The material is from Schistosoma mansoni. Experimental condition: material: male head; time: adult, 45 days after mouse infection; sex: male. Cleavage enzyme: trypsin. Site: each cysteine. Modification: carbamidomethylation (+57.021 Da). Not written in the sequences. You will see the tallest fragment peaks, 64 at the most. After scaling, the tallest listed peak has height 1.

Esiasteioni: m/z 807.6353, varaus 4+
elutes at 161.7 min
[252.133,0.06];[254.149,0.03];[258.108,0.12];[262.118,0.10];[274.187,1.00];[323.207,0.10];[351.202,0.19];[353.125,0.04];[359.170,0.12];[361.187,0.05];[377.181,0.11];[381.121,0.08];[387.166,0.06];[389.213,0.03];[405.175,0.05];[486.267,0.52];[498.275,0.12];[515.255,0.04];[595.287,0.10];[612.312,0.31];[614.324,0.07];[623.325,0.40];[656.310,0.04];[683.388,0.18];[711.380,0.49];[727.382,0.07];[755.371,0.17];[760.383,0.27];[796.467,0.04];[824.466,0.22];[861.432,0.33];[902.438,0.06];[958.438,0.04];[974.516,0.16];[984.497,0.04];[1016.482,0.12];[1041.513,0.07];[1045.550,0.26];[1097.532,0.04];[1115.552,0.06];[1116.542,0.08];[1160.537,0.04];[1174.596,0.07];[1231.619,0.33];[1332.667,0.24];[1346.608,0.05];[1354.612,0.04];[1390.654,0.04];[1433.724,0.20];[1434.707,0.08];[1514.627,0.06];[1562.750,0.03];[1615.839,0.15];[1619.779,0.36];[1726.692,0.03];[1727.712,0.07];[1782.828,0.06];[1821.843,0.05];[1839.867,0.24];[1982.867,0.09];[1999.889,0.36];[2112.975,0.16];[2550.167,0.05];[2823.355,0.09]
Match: EAGFPPGVFNVICGYGETTGEALTHHPDVR (secure)
Modified residues: only the fixed ones; Formula: C143H211N39O45S; Precursor error: -0.7 ppm; Cleavages seen: 24 of 29; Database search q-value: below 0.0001; Measured neutral mass: 3226.512 Da; Stretches of unproven order: E1-G3, P5-G7, V29-R30
Fragment annotation:
- int(PPG), 252.133
- int(PGV), 254.149
- b3, 258.108
- int(FN), 262.118
- y2, 274.187
- int(PPGV), 351.202
- int(VFN), 361.187
- a4, 377.181
- int(CGY), 381.121
- b4-H2O, 387.166
- y3, 389.213
- b4, 405.175
- y4, 486.267
- int(PPGVFN), 612.312
- y5, 623.325
- b7, 656.310
- a8, 727.382
- b8, 755.371
- y6, 760.383
- y7, 861.432
- b9, 902.438
- y8, 974.516
- b10, 1016.482
- y9, 1045.550
- b11-H2O, 1097.532
- b11, 1115.552
- y10, 1174.596
- y11, 1231.619
- y12, 1332.667
- y13, 1433.724
- y14, 1562.750
- y15, 1619.779
- y16, 1782.828
- y17-H2O, 1821.843
- y17, 1839.867
- y18-NH3, 1982.867
- y18, 1999.889
- y19, 2112.975
- y26, 2823.355